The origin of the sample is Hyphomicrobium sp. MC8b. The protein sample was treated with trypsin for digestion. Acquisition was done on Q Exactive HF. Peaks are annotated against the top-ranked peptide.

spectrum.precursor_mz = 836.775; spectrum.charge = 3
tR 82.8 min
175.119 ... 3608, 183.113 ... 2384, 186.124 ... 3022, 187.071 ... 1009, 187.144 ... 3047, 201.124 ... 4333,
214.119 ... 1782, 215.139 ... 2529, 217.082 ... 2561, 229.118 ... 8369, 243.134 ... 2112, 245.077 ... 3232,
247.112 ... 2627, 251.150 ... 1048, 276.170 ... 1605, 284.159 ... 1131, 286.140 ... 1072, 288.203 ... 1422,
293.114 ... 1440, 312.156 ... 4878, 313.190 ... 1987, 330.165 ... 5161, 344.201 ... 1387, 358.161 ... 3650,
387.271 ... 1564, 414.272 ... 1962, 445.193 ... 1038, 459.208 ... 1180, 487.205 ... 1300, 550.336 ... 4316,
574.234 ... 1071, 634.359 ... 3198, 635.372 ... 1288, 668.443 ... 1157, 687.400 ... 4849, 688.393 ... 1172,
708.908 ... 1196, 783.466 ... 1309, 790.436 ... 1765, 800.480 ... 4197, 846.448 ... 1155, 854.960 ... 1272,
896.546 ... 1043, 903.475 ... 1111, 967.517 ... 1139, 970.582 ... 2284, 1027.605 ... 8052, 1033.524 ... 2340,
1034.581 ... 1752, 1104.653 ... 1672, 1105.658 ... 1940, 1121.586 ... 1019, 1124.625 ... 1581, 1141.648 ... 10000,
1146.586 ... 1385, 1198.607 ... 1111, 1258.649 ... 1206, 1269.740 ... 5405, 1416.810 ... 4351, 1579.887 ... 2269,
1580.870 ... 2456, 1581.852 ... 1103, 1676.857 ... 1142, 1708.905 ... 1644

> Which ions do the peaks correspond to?
175.119 y1 +R, 288.203 y2 +L, 387.271 y3 +V, 550.336 y4 +Y, 687.400 y5 +H, 344.201 y5^2+, 800.480 y6 +L, 970.582 y8 +GI, 1027.605 y9 +G, 1141.648 y10 +N, 1269.740 y11 +K, 635.372 y11^2+, 1416.810 y12 +F, 708.908 y12^2+, 1579.887 y13 +Y, 790.436 y13^2+, 1708.905 y14 +E, 854.960 y14^2+, 229.118 b2 +ID, 330.165 b3 +T, 1124.625 y10-NH3, 846.448 y14-NH3^2+, 967.517 y16-NH3^2+, 312.156 b3-H2O, 201.124 a2, 187.144 int(TL-CO), 215.139 int(TL), 217.082 int(DT), 243.134 int(EI), 245.077 int(DE), 251.150 int(LH), 276.170 int(FK), 293.114 int(EY), 358.161 int(LDE), 445.193 int(DTLD), 459.208 int(TLDE), 487.205 int(DEIE)

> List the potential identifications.
IDTLDEIEYFKNGGILHYVLR 99%

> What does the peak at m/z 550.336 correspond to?
Ion: y4. m/z: 550.336. Corresponds to the last 4 residues (YVLR), charge 1+.

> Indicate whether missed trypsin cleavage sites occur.
It contains 1, located after K11.